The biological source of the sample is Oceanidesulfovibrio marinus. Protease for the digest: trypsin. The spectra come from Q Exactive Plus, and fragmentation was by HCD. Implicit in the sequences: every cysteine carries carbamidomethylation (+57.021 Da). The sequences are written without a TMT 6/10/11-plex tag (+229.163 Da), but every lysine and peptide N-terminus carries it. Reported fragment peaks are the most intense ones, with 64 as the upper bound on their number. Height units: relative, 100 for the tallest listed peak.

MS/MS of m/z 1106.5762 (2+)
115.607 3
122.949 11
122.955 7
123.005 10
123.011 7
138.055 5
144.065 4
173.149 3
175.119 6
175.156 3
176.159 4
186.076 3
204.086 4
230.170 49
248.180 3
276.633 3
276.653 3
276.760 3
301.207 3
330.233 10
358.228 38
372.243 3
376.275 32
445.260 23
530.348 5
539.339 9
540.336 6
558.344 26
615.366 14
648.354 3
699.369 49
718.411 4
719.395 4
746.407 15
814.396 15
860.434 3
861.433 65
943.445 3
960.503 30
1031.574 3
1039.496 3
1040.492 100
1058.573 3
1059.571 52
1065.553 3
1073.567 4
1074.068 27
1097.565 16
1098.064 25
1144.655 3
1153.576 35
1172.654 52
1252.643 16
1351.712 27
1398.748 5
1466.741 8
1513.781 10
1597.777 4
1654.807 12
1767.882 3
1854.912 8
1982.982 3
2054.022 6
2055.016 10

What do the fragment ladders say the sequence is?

A neutral mass of 2211.138 Da follows from the precursor at m/z 1106.5762 with charge 2+.

y series, C-terminal residue first, counted from water plus a proton (19.018):
y1 376.275: +357.257 = K(+229.16)
y2 539.339: +163.064 = Y
y3 699.369: +160.030 = C(+57.02)
y4 814.396: +115.027 = D
y5 943.445: +129.049 = E
y6 1040.492: +97.047 = P
y7 1153.576: +113.084 = L/I
y8 1252.643: +99.067 = V
y9 1351.712: +99.069 = V
y10 1466.741: +115.029 = D
y11 1597.777: +131.036 = M
y12 1654.807: +57.030 = G
y13 1767.882: +113.075 = L/I
y14 1854.912: +87.030 = S
Gap between the last y ion and the whole peptide (MH+): 357.23 = Q with the terminal +229.16

Start at 1.007 (a proton) and follow the b series from the N-terminus:
b1 358.228: +357.221 = Q with the terminal +229.16
b2 445.260: +87.032 = S
b3 558.344: +113.084 = L/I
b4 615.366: +57.022 = G
b5 746.407: +131.041 = M
b6 861.433: +115.026 = D
b7 960.503: +99.070 = V
b8 1059.571: +99.068 = V
b9 1172.654: +113.083 = L/I
b11 1398.748: +226.094 = perhaps E + P (order unknown)
b12 1513.781: +115.033 = D
Remaining mass between the last b ion and MH+ - H2O: 680.35 = a gap of unknown composition

The peptide matched here is QSLGMDVVLPEDCYK; its mass is calculated as 2211.132 Da. Note that the steps do not separate L from I.

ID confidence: 99%
Explained peaks: 1040.492 -> y6 | 861.433 -> b6 | 1172.654 -> b9 | 1059.571 -> b8 | 230.170 -> cleaved tag | 699.369 -> y3 | 358.228 -> b1 | 1153.576 -> y7 | 376.275 -> y1 | 960.503 -> b7 | 1351.712 -> y9 | 558.344 -> b3 | 1098.064 -> precursor-NH3++ | 445.260 -> b2 | 1252.643 -> y8 | 1097.565 -> precursor-H2O++ | 746.407 -> b5 | 814.396 -> y4 | 615.366 -> b4 | 1654.807 -> y12 | 1513.781 -> b12 | 330.233 -> a1 | 539.339 -> y2 | 1854.912 -> y14 | 1466.741 -> y10 | 540.336 -> b3-H2O | 530.348 -> a3 | 1398.748 -> b11 | 718.411 -> a5 | 1597.777 -> y11 | 1031.574 -> a8 | 943.445 -> y5 | 1144.655 -> a9 | 1767.882 -> y13